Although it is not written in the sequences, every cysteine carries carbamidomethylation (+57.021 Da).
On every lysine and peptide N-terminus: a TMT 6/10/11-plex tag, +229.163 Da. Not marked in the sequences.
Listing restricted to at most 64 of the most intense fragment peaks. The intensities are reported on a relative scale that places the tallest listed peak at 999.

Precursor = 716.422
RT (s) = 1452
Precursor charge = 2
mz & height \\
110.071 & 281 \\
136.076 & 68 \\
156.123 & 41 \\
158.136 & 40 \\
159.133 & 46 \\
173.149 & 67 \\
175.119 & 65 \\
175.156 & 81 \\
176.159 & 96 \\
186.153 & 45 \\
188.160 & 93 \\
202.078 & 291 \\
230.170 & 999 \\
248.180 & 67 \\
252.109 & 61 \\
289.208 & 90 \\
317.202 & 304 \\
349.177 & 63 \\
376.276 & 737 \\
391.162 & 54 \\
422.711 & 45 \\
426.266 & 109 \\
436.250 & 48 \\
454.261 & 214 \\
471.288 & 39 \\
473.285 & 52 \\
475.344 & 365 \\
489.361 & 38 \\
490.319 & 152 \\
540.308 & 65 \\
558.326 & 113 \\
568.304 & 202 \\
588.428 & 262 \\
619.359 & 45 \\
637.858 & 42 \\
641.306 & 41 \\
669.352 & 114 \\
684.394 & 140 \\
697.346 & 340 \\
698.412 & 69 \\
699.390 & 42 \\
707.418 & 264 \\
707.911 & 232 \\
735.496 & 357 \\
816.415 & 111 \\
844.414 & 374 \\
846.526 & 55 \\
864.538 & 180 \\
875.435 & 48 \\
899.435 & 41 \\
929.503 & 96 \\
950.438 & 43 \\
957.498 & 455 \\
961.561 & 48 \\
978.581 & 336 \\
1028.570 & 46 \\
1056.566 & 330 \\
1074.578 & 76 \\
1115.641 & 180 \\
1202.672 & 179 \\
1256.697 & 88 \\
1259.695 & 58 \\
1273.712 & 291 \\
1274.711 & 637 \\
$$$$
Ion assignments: 376.276 = y_1, 475.344 = y_2, 588.428 = y_3, 735.496 = y_4, 864.538 = y_5, 978.581 = y_6, 1115.641 = y_7, 558.326 = y_7^2, 317.202 = b_1, 454.261 = b_2, 568.304 = b_3, 697.346 = b_4, 349.177 = b_4^2, 844.414 = b_5, 422.711 = b_5^2, 957.498 = b_6, 1056.566 = b_7, 846.526 = y_5-H2O, 961.561 = y_6-NH3, 436.250 = b_2-H2O, 289.208 = a_1, 426.266 = a_2, 540.308 = a_3, 669.352 = a_4, 816.415 = a_5, 929.503 = a_6, 1028.570 = a_7, 707.418 = precursor-H2O^2, 707.911 = precursor-NH3^2, 252.109 = int. HN, 391.162 = int. NEF, 110.071 = imm H, 230.170 = tag ion
Top candidate: SHNEFLVK (prob. 0.99)
Modified residues: only the fixed ones; Theoretical neutral mass: 1430.8287 Da; Matched intensity: 71%; Bonds covered: 7 of 7; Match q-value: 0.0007; Neutral mass: 1430.829 Da

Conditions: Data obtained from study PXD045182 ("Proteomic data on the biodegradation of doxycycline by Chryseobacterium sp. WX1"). Sampled organism(s): Chryseobacterium sp. P567. Recorded for this sample: strain: WX1; material: cells; time: 24 h; medium: doxycycline degradation medium. Protein cleavage by trypsin. Instrument: Orbitrap Exploris 480, HCD.